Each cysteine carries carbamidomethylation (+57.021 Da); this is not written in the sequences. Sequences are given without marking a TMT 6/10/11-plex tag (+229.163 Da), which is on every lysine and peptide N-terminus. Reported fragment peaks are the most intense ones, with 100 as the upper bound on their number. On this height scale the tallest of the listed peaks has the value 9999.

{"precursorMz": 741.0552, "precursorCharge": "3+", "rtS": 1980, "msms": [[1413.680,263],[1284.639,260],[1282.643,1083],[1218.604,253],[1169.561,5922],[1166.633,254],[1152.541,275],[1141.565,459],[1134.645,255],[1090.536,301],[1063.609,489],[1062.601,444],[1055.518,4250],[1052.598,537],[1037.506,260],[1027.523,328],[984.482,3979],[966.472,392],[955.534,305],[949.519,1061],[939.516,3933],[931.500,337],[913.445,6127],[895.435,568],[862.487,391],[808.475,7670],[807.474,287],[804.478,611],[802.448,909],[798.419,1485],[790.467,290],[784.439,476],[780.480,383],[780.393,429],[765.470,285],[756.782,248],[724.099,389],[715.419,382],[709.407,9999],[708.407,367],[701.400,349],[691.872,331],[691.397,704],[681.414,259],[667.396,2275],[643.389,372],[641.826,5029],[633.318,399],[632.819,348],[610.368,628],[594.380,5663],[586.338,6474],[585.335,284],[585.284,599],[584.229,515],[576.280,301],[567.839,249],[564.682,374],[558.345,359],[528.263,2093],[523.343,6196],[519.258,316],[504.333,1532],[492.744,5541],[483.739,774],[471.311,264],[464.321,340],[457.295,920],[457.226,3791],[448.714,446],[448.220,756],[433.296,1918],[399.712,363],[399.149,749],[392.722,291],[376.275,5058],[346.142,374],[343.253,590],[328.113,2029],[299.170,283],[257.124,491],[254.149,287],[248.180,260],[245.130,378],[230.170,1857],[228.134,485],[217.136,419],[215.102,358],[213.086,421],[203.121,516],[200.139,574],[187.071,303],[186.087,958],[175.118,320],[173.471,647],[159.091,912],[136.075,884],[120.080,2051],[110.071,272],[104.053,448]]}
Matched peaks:
376.275  y1 +K
523.343  y2 +F
594.380  y3 +A
709.407  y4 +D
808.475  y5 +V
939.516  y6 +M
1052.598  y7 +L
1166.633  y8 +N
343.253  b1 +L
457.295  b2 +N
586.338  b3 +E
798.419  b5 +PD
913.445  b6 +D
984.482  b7 +A
1055.518  b8 +A
1169.561  b9 +N
1282.643  b10 +L
1413.680  b11 +M
691.397  y4-H2O
790.467  y5-H2O
895.435  b6-H2O
966.472  b7-H2O
1037.506  b8-H2O
1152.541  b9-NH3
558.345  a3
1027.523  a8
1141.565  a9
186.087  internal AN
187.071  internal DA
200.139  internal NL-CO
213.086  internal PD
215.102  internal VD
217.136  internal LM-CO
228.134  internal NL
245.130  internal LM
257.124  internal AAN
299.170  internal ANL
328.113  internal PDD
346.142  internal MVD
399.149  internal PDDA
584.229  internal PDDAAN
104.053  imm M
120.080  imm F
230.170  cleaved tag
Interpretation: LNEPDDAANLMVDAFK
Match probability: 0.99
Error: -2.9 ppm; Intensity explained: 67%; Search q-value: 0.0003; From protein: Vesicular-fusion protein sec17-like protein (CTHT_0008760, G0S051); Species: Chaetomium thermophilum; Measured neutral mass: 2220.144 Da

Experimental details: Taxon: Thermochaetoides thermophila. The sample: strain: CGMCC 3.17990; material: mycelium; medium: CCM medium; time: 3 days growth; temperature: 30, 50 and 55 °C mixed in one TMT set; fraction: 12. Cleaved with trypsin. Fragmentation by HCD; spectra measured on Q Exactive Plus.